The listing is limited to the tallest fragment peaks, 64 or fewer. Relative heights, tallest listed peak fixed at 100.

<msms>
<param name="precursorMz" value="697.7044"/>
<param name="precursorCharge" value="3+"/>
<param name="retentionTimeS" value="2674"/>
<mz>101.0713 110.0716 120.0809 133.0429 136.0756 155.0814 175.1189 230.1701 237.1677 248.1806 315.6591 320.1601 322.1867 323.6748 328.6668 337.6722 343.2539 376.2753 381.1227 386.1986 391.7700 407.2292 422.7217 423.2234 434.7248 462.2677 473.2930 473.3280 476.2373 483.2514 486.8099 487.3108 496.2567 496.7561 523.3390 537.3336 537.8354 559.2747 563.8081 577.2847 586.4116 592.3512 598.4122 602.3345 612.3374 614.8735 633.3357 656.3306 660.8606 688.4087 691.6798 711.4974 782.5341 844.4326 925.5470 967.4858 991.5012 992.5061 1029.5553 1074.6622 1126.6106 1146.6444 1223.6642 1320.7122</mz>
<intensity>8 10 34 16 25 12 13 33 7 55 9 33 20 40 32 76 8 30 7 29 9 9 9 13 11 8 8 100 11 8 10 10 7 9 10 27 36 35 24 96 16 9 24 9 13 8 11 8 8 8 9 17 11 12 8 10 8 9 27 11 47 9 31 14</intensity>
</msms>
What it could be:
1. [TMT6plex]-MDTPPPPPPVELESSLR [almost certain, 99%]
Elemental formula: C90[13C]4H152N21[15N]O29S; Monoisotopic mass: 2090.0921 Da; Explained intensity: 30%; Cleavages seen: 8 of 16; Protein: Transmembrane protein (DQK91_14180, A0A6P1ZFJ0); Protein's organism: Oceanidesulfovibrio marinus; Order not fixed by the main ion series: M1-D2, P9-E13, S14-L16
Fragment annotation: 175.12 y1 | 462.27 y4 | 1029.56 y9 | 1126.61 y10 | 563.81 y10²⁺ | 1223.66 y11 | 612.34 y11²⁺ | 1320.71 y12 | 660.86 y12²⁺ | 476.24 b2 | 577.28 b3 | 559.27 b3-H2O | 656.33 b4-H2O | 423.22 PPVE internal | 230.17 tag ion

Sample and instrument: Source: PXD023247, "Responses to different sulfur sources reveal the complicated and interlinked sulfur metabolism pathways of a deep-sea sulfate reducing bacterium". Sample: Oceanidesulfovibrio marinus. Sample details: run type: fraction series; strain: CS1; material: cells. Digestion protease: trypsin. Instrument used: Q Exactive Plus. Fragmentation used: HCD.